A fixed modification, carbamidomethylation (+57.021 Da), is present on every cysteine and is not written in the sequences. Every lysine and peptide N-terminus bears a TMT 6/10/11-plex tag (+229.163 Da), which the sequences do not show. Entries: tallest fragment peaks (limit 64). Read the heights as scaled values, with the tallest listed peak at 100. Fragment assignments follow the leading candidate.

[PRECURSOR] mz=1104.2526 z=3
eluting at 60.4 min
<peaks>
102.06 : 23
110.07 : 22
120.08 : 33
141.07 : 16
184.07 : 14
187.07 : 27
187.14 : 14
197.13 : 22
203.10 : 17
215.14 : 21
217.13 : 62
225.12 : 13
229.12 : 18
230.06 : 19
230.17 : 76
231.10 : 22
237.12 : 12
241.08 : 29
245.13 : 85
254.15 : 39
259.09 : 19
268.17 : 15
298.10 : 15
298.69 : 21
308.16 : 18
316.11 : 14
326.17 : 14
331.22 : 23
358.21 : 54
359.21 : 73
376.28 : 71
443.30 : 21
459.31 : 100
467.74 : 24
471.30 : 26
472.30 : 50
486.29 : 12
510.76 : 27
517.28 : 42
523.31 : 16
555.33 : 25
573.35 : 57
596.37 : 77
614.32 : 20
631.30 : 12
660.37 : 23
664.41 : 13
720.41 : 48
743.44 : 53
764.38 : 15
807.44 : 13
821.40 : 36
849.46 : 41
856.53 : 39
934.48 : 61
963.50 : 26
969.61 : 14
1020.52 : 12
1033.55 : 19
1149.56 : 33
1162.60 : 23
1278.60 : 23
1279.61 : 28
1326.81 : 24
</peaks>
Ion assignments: 376.28 -> y1 +K, 523.31 -> y2 +M[Oxidation], 660.37 -> y3 +H, 807.44 -> y4 +F, 359.21 -> b1 +E, 472.30 -> b2 +I, 573.35 -> b3 +T, 720.41 -> b4 +F, 849.46 -> b5 +E, 963.50 -> b6 +N, 1020.52 -> b7 +G, 1149.56 -> b8 +E, 1278.60 -> b9 +E, 459.31 -> y2-CH4SO, 596.37 -> y3-CH4SO, 743.44 -> y4-CH4SO, 856.53 -> y5-CH4SO, 969.61 -> y6-CH4SO, 1326.81 -> y9-CH4SO, 555.33 -> b3-H2O, 331.22 -> a1, 268.17 -> internal GLP, 298.10 -> internal GEE-H2O, 316.11 -> internal GEE, 358.21 -> internal LPF, 471.30 -> internal LPFL, 102.06 -> imm E, 110.07 -> imm H, 120.08 -> imm F, 230.17 -> whole tag, 1279.61 -> b9 isotope
Call: EITFENGEELTEEGLPFLILFHM[Oxidation]K (99%)
Mods: oxidation on M23
Precursor error: +3.4 ppm
Cleavages seen: 13 of 23
Taxon: Mus musculus
Residues the ladder does not order: L10-L20

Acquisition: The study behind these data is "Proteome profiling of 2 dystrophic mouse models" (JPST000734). Sample source (organism): Mus musculus. Conditions of this sample: strain: C57BL/6 background; material: tibialis anterior muscle; health: mixed: healthy and Duchenne muscular dystrophy models; time: 80 weeks of age; multiplexed genotypes: wild type, mdx, mdx52 (3 mice each); fraction: IEF fraction 34. The digestion used trypsin. The measurements used Q Exactive as the mass spectrometer and HCD for fragmentation.